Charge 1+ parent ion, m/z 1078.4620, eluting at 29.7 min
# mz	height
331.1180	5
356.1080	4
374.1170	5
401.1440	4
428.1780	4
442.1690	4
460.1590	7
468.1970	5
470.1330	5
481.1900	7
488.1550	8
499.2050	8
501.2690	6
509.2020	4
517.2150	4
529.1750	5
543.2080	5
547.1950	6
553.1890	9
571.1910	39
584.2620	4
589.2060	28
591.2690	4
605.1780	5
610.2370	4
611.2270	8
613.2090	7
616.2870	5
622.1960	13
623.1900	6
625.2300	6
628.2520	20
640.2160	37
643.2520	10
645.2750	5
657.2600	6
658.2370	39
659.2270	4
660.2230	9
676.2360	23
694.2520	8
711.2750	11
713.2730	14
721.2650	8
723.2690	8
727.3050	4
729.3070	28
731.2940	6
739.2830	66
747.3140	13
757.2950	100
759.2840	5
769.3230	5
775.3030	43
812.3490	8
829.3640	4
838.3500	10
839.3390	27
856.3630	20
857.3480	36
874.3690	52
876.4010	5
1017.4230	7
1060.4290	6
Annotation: 331.1180 is int. DNT | 374.1170 is b3 | 460.1590 is a4 | 488.1550 is b4 | 571.1910 is b5-H2O | 589.2060 is b5 | 676.2360 is b6 | 747.3140 is a7 | 757.2950 is b7-H2O | 775.3030 is b7 | 856.3630 is b8-H2O | 857.3480 is b8-NH3 | 874.3690 is b8
ID: EEDNTSVVW, high
Matched intensity: 43%
Protein match: Cytochrome c oxidase subunit 5B, mitochondrial (COX5B, P10606)
Position in protein: 94-102
Observed mass: 1077.455 Da
Order taken from the database: E1-D3

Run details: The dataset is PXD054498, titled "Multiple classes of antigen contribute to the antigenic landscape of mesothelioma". The sample analysed here came from Homo sapiens. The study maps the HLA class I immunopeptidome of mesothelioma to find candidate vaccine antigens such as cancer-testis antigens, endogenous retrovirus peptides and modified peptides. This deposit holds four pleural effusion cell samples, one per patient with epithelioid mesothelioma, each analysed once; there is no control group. Was there a digestion step? No, the peptides were measured without protease treatment. Mass spectrometer used: Bruker Daltonics timsTOF series.